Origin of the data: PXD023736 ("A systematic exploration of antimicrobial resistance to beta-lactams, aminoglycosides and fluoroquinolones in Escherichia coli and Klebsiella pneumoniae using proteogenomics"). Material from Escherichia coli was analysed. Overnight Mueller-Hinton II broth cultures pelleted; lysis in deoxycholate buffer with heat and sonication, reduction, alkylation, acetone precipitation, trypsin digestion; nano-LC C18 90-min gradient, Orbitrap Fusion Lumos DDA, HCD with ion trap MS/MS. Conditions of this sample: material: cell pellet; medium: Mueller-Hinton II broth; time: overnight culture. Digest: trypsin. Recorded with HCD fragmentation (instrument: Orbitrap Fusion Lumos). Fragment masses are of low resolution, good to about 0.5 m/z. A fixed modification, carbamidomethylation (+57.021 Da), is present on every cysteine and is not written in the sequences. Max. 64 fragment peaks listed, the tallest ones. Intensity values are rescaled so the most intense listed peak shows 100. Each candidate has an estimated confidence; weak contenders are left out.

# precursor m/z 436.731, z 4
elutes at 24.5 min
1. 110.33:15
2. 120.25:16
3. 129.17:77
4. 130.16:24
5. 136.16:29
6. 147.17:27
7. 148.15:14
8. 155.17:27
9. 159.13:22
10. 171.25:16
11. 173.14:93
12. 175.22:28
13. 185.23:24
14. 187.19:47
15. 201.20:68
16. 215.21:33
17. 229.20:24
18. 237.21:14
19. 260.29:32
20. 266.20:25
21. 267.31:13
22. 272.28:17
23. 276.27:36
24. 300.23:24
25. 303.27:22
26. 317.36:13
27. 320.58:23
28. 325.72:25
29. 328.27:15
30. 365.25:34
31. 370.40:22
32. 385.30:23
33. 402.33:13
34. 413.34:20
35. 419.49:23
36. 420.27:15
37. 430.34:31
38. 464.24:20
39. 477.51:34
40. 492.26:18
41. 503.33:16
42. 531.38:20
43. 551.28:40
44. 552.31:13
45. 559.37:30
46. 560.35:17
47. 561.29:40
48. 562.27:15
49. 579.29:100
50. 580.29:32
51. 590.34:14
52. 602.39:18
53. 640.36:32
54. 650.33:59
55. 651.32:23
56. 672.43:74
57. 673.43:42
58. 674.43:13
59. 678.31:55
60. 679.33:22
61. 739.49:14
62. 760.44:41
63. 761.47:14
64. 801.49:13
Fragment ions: y2 +KE at 276.27, y4 +QV at 503.33, y5 +H at 640.36, y6 +V at 739.49, y6++ at 370.40, y8++ +DV at 477.51, b4 at 492.26, b5 +S at 579.29, b6 +V at 678.31, b5-H2O at 561.29, imm Y at 136.16, b5-H2O 13C at 562.27, b5 13C at 580.29, b6 13C at 679.33
Proposed peptide: YRDGSVIDVVHQVKE
Confidence in the match: 99%
Theoretical neutral mass: 1742.8951 Da
Intensity explained: 25%
Bond coverage: 8 of 14
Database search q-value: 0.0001
Protein: Citrate lyase alpha chain (citF, P75726)
Position in protein: 496-510
Taxon: Escherichia coli
Precursor neutral mass: 1742.895 Da